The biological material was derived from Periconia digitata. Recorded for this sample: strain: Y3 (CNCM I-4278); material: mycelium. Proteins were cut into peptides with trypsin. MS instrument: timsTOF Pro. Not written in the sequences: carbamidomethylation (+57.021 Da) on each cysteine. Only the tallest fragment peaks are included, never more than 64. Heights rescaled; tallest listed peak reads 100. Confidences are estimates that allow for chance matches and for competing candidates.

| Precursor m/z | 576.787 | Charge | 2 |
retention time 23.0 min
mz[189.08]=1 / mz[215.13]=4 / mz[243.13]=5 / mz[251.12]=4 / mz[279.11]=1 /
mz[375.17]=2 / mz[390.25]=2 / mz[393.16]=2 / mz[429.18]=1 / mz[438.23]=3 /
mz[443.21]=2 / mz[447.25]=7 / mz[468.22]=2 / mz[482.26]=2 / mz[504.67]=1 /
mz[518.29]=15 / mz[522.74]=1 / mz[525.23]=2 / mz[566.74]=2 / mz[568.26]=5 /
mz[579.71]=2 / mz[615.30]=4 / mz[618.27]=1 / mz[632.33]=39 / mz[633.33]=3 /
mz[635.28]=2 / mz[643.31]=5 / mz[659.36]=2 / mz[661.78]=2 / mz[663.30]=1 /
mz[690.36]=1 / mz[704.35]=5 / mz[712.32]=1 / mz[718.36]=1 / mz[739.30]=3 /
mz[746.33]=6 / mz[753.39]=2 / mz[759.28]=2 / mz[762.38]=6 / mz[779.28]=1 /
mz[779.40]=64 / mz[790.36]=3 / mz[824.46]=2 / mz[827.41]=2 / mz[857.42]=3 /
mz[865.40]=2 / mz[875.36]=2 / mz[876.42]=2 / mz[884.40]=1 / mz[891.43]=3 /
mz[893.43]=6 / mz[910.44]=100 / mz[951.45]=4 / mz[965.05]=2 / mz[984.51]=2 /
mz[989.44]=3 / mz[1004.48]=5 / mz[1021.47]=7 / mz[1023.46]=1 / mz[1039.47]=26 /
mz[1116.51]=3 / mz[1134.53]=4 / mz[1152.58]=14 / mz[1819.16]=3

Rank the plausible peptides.
LEMFNAGGSVK 99%

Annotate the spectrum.
y5 = 447.25, y6 +A = 518.29, y7 +N = 632.33, y8 +F = 779.40, y9 +M = 910.44, y10 +E = 1039.47, b2 +LE = 243.13, b5 +MFN = 635.28, y7-NH3 = 615.30, y8-NH3 = 762.38, y9-NH3 = 893.43, y10-H2O = 1021.47, b5-NH3 = 618.27, b10-NH3 = 989.44, a2 = 215.13, precursor-NH3²⁺ = 568.26, int. MF-CO = 251.12, int. MF = 279.11, int. MFN = 393.16

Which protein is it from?
Cystathionine beta-synthase (PDIGIT_LOCUS10559, A0A9W4XXB6), residues 46 to 56.